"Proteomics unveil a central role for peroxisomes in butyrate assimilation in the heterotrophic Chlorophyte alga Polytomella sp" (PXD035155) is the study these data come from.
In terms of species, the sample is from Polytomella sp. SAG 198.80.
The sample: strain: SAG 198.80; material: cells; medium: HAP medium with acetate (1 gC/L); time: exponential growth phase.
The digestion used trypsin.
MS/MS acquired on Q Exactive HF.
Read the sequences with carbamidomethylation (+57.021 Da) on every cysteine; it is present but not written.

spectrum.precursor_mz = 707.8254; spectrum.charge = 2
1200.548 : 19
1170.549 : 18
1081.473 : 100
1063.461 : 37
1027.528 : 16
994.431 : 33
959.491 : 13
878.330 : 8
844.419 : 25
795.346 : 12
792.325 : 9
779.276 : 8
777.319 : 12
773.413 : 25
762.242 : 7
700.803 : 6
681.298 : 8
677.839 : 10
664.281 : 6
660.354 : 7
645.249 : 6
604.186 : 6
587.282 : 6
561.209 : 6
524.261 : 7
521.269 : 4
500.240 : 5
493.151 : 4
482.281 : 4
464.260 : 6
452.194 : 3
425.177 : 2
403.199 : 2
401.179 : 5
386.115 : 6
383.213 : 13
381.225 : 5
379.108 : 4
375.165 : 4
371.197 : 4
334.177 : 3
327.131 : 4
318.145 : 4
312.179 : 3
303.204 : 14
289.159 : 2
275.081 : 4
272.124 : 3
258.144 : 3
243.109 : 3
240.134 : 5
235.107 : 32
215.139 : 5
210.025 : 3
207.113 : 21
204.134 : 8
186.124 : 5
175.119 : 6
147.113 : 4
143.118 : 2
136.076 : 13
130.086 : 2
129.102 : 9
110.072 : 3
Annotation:
- y1 +K, 147.113
- y2 +G, 204.134
- y3 +V, 303.204
- y4 +W[Dioxidation], 521.269
- y5 +C, 681.298
- y6 +N, 795.346
- y8 +AQ, 994.431
- y9 +S, 1081.473
- b2 +YA, 235.107
- b3 +V, 334.177
- y1-H2O, 129.102
- y1-NH3, 130.086
- y2-H2O, 186.124
- y5-NH3, 664.281
- y9-H2O, 1063.461
- b4-H2O, 403.199
- a2, 207.113
- int AVS-H2O, 240.134
- int QN, 243.109
- int AVS, 258.144
- int NC, 275.081
- int W[Dioxidation]V, 318.145
- int W[Dioxidation]VG, 375.165
- int CW[Dioxidation], 379.108
- int SAQN, 401.179
- int NCW[Dioxidation], 493.151
- immonium Y, 136.076
Peptide: YAVSAQNCW[Dioxidation]VGK
Match probability: 0.90
Formula: C61H91N17O20S
Theoretical neutral mass: 1413.6347 Da
Explained intensity: 55%
Bond coverage: 9 of 11
Neutral mass: 1413.636 Da